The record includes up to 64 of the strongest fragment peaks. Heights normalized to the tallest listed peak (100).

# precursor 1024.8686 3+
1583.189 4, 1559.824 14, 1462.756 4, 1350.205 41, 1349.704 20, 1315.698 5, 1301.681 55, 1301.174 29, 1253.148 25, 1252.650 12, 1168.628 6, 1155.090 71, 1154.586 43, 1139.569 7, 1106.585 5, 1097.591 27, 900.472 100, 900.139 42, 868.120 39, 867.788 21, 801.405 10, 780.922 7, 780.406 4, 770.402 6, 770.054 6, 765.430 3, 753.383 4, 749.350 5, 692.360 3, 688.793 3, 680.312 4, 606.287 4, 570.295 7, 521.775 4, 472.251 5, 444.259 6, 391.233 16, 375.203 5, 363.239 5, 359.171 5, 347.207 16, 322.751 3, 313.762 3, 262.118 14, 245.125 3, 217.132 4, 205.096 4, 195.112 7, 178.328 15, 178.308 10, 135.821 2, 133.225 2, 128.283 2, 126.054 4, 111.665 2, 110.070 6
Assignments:
1097.591	y11+
1168.628	y12+
1315.698	y13+
1462.756	y14+
1559.824	y15+
780.406	y15++
1154.586	y22++
1349.704	y26++
205.096	b2+
262.118	b3+
375.203	b4+
472.251	b5+
765.430	b8+
1252.650	b25++
1301.174	b26++
347.207	a4+
444.259	a5+
391.233	int PPPV
110.070	imm(H)
1155.090	y22++ isotope
1253.148	b25++ isotope
1301.681	b26++ isotope
1350.205	y26++ isotope
Proposed peptide: FGGLPPPVPPSTTQHPFFAPATTTGPLSPR (90%)
Chemical formula: C144H214N36O39 | Precursor mass error: -0.9 ppm | Intensity explained: 55% | Bond coverage: 12 of 29 | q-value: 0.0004 | Protein match: BY PROTMAP: gi|472585155|gb|EMS22721.1| PSP1 family protein [Rhodosporidium toruloides NP11] gi|647400079|emb|CDR45184.1| RHTO0S10e06326g1_1 [Rhodosporidium toruloides] (FGENESH: predicted gene_6.141, A0A0K3CEL0) | Observed mass: 3071.584 Da

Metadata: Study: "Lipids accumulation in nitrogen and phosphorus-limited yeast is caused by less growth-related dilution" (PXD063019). Species listed for the study: Yarrowia lipolytica and Rhodotorula toruloides. Sample conditions: strain: IFO0880; material: cells; method: label-free data-dependent acquisition, Orbitrap Fusion Lumos. Enzyme: trypsin. Precursor fragmentation: HCD.